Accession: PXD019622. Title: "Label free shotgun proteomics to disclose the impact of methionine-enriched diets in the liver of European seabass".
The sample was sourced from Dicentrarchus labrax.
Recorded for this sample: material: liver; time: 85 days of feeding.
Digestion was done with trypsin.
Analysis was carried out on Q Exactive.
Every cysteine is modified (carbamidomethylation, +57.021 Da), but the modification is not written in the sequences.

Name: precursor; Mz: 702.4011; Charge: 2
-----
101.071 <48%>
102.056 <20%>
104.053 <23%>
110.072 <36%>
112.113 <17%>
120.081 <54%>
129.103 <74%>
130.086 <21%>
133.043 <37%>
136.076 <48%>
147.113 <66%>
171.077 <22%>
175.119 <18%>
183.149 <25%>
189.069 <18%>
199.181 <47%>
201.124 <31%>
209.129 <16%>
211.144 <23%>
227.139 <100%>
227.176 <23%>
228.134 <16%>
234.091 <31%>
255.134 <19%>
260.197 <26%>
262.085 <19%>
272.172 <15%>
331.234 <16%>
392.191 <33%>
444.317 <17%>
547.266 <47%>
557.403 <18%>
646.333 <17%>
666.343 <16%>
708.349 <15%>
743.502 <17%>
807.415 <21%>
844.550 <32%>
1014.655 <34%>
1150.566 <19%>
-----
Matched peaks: 147.113 is y1 | 260.197 is y2 | 331.234 is y3 | 444.317 is y4 | 557.403 is y5 | 743.502 is y7 | 844.550 is y8 | 1014.655 is y10 | 262.085 is b2 | 129.103 is y1-H2O | 130.086 is y1-NH3 | 133.043 is a1 | 234.091 is a2 | 101.071 is imm Q
Ranking:
* CTQGLTSVLLALK (confidence 99%)
Chemical formula: C61H110N16O19S; Error: +1.6 ppm; Explained intensity: 38%; Cleavages seen: 9 of 12; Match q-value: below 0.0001; Source protein: Vacuolar protein sorting-associated protein 45 (vps45, A0A8P4KAM8); Observed mass: 1402.788 Da